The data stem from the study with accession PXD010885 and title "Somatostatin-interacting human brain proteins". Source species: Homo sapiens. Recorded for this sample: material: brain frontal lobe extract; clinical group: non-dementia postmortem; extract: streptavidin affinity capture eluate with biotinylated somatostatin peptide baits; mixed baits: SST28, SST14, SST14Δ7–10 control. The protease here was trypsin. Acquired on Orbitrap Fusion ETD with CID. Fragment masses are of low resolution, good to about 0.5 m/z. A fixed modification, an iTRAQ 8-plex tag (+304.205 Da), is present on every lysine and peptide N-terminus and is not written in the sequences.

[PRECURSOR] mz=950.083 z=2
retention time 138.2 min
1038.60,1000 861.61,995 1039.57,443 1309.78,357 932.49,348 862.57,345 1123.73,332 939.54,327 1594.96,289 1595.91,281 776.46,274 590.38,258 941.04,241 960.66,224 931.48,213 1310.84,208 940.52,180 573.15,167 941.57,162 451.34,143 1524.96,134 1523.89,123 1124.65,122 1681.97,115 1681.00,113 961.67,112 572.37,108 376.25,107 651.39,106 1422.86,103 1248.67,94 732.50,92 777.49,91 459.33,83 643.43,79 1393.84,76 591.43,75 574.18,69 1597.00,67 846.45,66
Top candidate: ATLWYVPLSLK 99%
Chemical formula: C78[13C]14H147N19[15N]2O21; Theoretical neutral mass: 1898.1491 Da; Observed mass: 1898.151 Da
What each peak is:
376.25	b1
451.34	y1
459.33	b2-H2O
572.37	b3-H2O
590.38	b3
591.43	b3 M+1
651.39	y3
776.46	b4
777.49	b4 M+1
861.61	y5
862.57	y5 M+1
939.54	b5
940.52	b5 M+1
941.04	precursor-H2O++
960.66	y6
961.67	y6 M+1
1038.60	b6
1039.57	b6 M+1
1123.73	y7
1124.65	y7 M+1
1248.67	b8
1309.78	y8
1310.84	y8 M+1
1422.86	y9
1523.89	y10
1524.96	y10 M+1